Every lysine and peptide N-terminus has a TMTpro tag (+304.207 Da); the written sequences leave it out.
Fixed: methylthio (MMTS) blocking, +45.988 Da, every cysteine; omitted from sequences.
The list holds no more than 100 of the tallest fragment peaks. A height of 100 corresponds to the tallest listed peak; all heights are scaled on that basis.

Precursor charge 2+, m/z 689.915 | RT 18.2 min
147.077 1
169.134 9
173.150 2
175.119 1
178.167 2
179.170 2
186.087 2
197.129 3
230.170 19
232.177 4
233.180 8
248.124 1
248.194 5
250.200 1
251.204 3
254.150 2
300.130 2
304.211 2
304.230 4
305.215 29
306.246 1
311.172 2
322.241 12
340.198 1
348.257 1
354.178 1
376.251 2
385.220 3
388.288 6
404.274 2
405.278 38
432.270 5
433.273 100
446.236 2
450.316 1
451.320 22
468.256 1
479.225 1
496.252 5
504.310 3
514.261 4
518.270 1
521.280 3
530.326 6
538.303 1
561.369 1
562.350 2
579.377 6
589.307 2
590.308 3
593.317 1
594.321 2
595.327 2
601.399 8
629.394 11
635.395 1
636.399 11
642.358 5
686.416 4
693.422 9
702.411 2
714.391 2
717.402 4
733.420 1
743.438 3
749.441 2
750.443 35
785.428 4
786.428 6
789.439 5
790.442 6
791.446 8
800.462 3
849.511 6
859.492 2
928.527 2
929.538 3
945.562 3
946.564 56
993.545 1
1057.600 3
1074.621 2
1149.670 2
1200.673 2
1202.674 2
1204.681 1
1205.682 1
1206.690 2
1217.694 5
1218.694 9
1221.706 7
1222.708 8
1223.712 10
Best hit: QPVGGGQK - 99%
Modifications: only the fixed ones; Calculated mass: 1377.8225 Da; Protein: Nucleolar and coiled-body phosphoprotein 1 (NOLC1, Q14978); Species: Homo sapiens; Residues the ladder does not order: none
Assignments: int PV-CO (169.134); int GQ (186.087); int PV (197.129); int PVG (254.150); int GGGQ (300.130); cleaved tag (305.215); int PVGG (311.172); a1 (405.278); b1 (433.273); y1 (451.320); int PVGGGQ (496.252); b2 (530.326); y2-H2O (561.369); y2-NH3 (562.350); y2 (579.377); a3 (601.399); b3 (629.394); y3 (636.399); b4 (686.416); y4 (693.422); y5-NH3 (733.420); b5 (743.438); y5 (750.443); b6 (800.462); y6 (849.511); y7-NH3 (929.538); y7 (946.564)

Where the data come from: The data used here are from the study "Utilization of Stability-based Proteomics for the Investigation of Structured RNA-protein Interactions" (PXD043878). Source organism: Homo sapiens. Proteolysis: trypsin. Mass spectrometer: Orbitrap Exploris 480. Fragmentation method: HCD.